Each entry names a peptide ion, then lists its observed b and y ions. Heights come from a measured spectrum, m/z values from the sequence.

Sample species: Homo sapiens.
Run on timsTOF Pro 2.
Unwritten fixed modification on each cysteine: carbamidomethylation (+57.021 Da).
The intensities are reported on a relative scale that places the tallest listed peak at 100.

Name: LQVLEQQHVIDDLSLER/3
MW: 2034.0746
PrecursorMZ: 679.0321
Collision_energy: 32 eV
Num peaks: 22
242.150 32 b2
341.218 39 b3
417.246 32 y3
454.302 36 b4
504.278 32 y4
594.840 53 b10 2+
598.817 92 y10 2+
617.362 37 y5
709.867 46 b12 2+
726.876 31 y12 2+
732.389 46 y6
791.397 43 y13 2+
847.416 54 y7
847.939 100 y14 2+
897.473 88 y15 2+
960.500 51 y8
961.503 23 y16 2+
1059.568 28 y9
1075.589 12 b9
1196.627 15 y10
1324.686 54 y11
1452.744 34 y12

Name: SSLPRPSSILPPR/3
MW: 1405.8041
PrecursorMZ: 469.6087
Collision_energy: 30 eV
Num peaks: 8
369.224 56 y3
560.335 80 y10 2+
616.877 88 y11 2+
638.362 61 b6
725.394 54 b7
812.426 97 b8
866.509 100 y8
925.510 33 b9

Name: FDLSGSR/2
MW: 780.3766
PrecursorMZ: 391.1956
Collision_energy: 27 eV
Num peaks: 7
262.151 22 y2
263.103 20 b2
319.172 12 y3
406.204 31 y4
463.219 19 b4
519.289 100 y5
634.315 42 y6

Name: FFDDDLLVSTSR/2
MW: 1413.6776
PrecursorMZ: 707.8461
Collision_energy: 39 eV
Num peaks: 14
363.199 35 y3
410.171 100 b3
450.231 51 y4
525.198 8 b4
549.299 53 y5
640.225 53 b5
662.383 53 y6
753.309 31 b6
775.467 53 y7
890.494 20 y8
965.461 32 b8
1005.521 50 y9
1120.548 93 y10
1267.616 34 y11

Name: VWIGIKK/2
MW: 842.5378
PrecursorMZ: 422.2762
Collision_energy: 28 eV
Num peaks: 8
275.208 26 y2
286.155 33 b2
388.292 44 y3
445.313 62 y4
456.261 16 b4
558.397 100 y5
569.345 30 b5
744.477 78 y6

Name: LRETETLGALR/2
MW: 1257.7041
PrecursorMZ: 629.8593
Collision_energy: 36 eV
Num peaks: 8
529.346 68 y5
629.325 62 b5
630.393 100 y6
730.373 27 b6
860.484 50 y8
900.479 35 b8
971.516 51 b9
989.526 63 y9

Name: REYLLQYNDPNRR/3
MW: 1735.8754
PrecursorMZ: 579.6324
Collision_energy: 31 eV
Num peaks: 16
271.662 100 y4 2+
331.220 44 y2
449.214 62 b3
542.316 65 y4
562.298 87 b4
644.841 79 y10 2+
657.343 61 y5
675.382 88 b5
726.373 57 y11 2+
771.386 49 y6
781.889 61 b12 2+
790.894 56 y12 2+
803.441 27 b6
966.504 40 b7
1175.592 59 y9
1195.574 42 b9

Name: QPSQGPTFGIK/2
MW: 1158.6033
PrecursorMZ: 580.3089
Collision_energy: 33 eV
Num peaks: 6
317.218 100 y3
464.287 39 y4
662.387 54 y6
719.409 60 y7
843.400 67 b8
934.499 33 y9

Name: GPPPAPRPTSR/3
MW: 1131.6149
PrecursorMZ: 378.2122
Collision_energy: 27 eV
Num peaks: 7
349.187 75 b4
392.725 100 y7 2+
441.251 71 y8 2+
460.251 75 y4
489.778 78 y9 2+
713.405 21 y6
881.495 61 y8

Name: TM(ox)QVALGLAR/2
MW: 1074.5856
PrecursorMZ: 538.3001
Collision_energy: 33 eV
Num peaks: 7
377.149 100 b3
416.262 82 y4
476.217 100 b4
529.346 90 y5
600.383 100 y6
699.451 52 y7
827.510 74 y8

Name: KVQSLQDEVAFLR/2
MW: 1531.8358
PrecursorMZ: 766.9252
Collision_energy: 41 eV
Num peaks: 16
288.203 49 y2
435.271 100 y3
506.309 49 y4
556.345 37 b5
605.377 73 y5
684.404 41 b6
734.420 57 y6
799.431 56 b7
849.446 79 y7
928.473 24 b8
977.505 49 y8
1090.589 40 y9
1177.621 85 y10
1305.680 20 y11
1358.731 58 b12
1404.748 13 y12

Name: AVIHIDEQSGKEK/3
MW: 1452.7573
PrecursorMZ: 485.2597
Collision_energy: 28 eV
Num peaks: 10
404.250 43 y3
461.272 41 y4
548.304 51 y5
585.791 100 y10 2+
642.333 51 y11 2+
676.362 43 y6
778.409 63 b7
805.405 41 y7
920.432 37 y8
1033.516 52 y9

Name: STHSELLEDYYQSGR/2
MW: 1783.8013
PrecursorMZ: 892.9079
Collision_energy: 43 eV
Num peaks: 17
326.146 30 b3
447.231 29 y4
542.221 37 b5
610.294 37 y5
655.305 49 b6
768.389 43 b7
773.358 54 y6
888.385 34 y7
897.431 16 b8
1012.458 25 b9
1017.427 100 y8
1130.511 29 y9
1175.521 12 b10
1243.595 31 y10
1372.638 19 y11
1459.670 39 y12
1466.643 17 b12

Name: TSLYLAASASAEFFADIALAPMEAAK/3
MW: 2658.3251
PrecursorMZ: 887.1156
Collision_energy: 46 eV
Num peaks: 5
646.323 37 y6
649.356 56 b6
717.360 19 y7
830.444 100 y8
1312.642 54 b13